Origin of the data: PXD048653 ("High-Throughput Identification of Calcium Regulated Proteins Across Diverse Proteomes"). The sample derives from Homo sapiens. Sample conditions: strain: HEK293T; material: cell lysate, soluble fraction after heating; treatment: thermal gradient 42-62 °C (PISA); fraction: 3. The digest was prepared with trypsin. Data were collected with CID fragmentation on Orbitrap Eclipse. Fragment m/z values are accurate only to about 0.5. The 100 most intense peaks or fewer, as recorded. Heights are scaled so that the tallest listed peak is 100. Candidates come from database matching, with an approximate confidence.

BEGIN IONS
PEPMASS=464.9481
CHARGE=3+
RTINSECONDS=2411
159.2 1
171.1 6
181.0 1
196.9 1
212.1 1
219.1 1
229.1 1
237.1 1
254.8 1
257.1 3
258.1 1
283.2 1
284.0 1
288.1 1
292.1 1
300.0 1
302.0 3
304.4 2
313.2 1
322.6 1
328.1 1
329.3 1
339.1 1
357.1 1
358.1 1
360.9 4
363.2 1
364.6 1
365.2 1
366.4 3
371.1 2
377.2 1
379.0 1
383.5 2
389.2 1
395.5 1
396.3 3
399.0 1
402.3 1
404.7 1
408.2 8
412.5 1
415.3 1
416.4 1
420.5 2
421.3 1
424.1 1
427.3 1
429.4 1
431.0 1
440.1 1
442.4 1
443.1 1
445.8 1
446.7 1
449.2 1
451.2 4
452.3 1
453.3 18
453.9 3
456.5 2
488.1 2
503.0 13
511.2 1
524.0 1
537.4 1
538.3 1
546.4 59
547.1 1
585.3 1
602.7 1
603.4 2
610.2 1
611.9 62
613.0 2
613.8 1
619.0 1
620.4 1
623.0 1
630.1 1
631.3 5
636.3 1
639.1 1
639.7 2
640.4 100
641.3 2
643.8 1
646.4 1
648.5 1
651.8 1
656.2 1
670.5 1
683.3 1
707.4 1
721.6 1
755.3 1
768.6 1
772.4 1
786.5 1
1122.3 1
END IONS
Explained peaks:
640.4	y9++
611.9	y8++
546.4	y7++
453.3	y5++
503.0	y6++
408.2	y8+++
171.1	b2+
631.3	y9-H2O++
451.2	y1+
396.3	y4++
302.0	b3+
304.4	y2++
452.3	y1+ iso1
What it could be:
1. IGMSVNAIRK[TMTpro] [99%]
Elemental formula: C54[13C]7H110N16[15N]2O16S | Theoretical neutral mass: 1391.8243 Da | Backbone bonds with an ion: 8 of 9 | Protein match: Transcription elongation factor A protein 1 (TCEA1, P23193) | Location: 46-55 | Stretches of unproven order: A7-I8